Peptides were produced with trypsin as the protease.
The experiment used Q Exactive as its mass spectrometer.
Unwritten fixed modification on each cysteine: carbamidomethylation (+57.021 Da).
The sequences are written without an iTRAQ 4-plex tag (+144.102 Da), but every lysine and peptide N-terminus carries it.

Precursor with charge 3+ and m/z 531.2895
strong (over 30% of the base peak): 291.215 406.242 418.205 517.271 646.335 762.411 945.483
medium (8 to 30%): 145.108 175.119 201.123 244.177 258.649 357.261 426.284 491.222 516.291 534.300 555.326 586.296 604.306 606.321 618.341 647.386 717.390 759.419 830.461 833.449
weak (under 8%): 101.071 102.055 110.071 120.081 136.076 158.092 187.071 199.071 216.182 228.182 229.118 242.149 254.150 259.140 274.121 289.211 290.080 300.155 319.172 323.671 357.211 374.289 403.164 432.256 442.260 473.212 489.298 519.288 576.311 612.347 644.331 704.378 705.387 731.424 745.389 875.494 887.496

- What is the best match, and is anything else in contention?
  VLCELADLQDK
Estimated confidence: 0.99

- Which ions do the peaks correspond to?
  646.335 b4 | 291.215 y1 | 406.242 y2 | 517.271 y3-NH3 | 945.483 b7 | 762.411 y5 | 759.419 b5 | 534.300 y3 | 357.261 b2 | 201.123 int DL-CO | 145.108 cleaved tag | 647.386 y4 | 516.291 y3-H2O | 244.177 b1 | 618.341 a4 | 258.649 y3-H2O²⁺ | 833.449 y6 | 830.461 b6 | 489.298 a3 | 102.055 Imm-E | 403.164 int LCE | 290.080 int CE | 731.424 a5 | 216.182 a1 | 300.155 int LAD | 101.071 Imm-Q | 187.071 int AD | 745.389 y5-NH3 | 229.118 int DL | 259.140 y3-NH3²⁺ | 274.121 int LC | 242.149 int LQ

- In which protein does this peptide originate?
  T-complex protein 1 subunit alpha (Tcp1, P11983), residues 74 to 84.

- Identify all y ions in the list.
  y1, y2, y3, y4, y5 and y6.